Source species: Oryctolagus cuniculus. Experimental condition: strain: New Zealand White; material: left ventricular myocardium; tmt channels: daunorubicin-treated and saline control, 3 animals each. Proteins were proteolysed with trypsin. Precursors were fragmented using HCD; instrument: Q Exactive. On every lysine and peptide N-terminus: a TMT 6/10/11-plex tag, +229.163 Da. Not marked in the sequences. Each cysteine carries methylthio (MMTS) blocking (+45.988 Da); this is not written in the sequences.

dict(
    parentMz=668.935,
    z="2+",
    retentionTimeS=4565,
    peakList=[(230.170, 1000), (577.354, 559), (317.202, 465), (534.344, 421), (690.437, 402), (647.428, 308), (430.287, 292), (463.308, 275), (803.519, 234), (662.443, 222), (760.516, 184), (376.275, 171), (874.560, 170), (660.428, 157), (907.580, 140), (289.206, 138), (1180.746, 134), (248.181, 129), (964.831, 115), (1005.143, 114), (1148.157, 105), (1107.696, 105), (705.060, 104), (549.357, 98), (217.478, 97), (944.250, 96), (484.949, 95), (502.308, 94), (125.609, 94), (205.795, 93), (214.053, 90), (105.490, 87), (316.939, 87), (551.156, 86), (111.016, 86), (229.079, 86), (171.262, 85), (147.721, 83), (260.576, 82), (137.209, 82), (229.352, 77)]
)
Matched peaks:
ion	m/z
tag ion	230.17
a1+	289.21
b1+	317.20
y1+	376.28
b2+	430.29
y2+	463.31
y3+	534.34
a3+	549.36
b3+	577.35
y4+	647.43
a4+	662.44
b4+	690.44
y5+	760.52
b5+	803.52
b6+	874.56
y6+	907.58
Potential peptides:
- SLFIIASK [secure]
Molecular formula: C58[13C]8H111N11[15N]2O15
Monoisotopic mass: 1335.8532 Da
Matched intensity: 67%
Bond coverage: 7 of 7
Order not fixed by the main ion series: none